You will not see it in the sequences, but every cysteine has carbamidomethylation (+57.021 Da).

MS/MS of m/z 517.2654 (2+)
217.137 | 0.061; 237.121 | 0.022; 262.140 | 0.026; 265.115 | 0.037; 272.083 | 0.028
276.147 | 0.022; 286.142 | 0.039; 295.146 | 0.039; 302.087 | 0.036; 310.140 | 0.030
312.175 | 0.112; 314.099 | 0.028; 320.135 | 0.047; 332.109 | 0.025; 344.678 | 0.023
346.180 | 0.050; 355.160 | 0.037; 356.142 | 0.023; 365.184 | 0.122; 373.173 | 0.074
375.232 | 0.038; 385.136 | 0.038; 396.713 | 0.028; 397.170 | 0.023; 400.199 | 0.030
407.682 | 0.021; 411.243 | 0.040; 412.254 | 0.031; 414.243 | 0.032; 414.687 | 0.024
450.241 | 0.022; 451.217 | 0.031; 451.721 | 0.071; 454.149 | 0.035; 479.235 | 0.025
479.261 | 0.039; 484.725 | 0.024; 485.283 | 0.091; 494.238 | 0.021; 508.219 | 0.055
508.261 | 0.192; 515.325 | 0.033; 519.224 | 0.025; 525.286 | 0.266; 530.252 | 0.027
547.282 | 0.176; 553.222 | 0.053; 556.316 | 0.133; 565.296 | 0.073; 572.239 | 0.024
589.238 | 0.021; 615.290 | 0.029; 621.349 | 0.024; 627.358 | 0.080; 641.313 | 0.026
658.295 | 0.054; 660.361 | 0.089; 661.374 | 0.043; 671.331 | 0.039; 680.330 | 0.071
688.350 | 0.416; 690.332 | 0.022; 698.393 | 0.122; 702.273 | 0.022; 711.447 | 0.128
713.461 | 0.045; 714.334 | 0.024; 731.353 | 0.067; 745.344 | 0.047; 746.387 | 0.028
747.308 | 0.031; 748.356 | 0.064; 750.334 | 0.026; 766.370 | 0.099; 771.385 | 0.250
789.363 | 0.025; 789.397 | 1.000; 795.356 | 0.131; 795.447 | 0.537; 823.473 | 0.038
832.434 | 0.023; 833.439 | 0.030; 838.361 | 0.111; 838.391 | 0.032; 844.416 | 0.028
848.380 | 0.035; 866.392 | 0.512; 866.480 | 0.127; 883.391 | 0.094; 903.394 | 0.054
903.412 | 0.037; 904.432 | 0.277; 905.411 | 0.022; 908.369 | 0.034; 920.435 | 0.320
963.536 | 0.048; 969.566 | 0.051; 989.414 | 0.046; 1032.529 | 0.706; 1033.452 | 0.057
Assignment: LMTYNVHR
Probability correct: 99%
Mods: none
Chemical formula: C45H72N14O12S
Precursor error: -1.2 ppm
Backbone bonds with an ion: 6 of 7
Measured neutral mass: 1032.516 Da
Residues the ladder does not order: H7-R8
Annotation:
217.137: a(2)
295.146: y(2)-17
312.175: y(2)
344.678: y(5)(2+)
346.180: b(3)
411.243: y(3)
451.721: y(7)-18(2+)
508.261: precursor-18(2+)
525.286: y(4)
688.350: y(5)
771.385: y(6)-18
789.397: y(6)
903.412: y(7)-17
920.435: y(7)
Likely co-fragmented peptide: KDELGDLSR (2+, m/z 516.77): b(3) 373.173, y(3) 375.232, y(5) 547.282, y(6) 660.361, y(8) 904.432

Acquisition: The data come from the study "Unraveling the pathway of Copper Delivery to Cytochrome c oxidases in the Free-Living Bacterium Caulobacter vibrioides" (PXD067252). The sample under study is from Caulobacter vibrioides NA1000. Washed cell pellets lysed by pressure disruption with 0.01% SDS; FASP with DTT/iodoacetamide and overnight trypsin digestion; nanoElute C18 25 cm nano-LC coupled to timsTOF Pro, DDA-PASEF, Mascot search. Sample details: strain: NA1000; material: whole cells. enzyme=trypsin. Instrument | timsTOF Pro.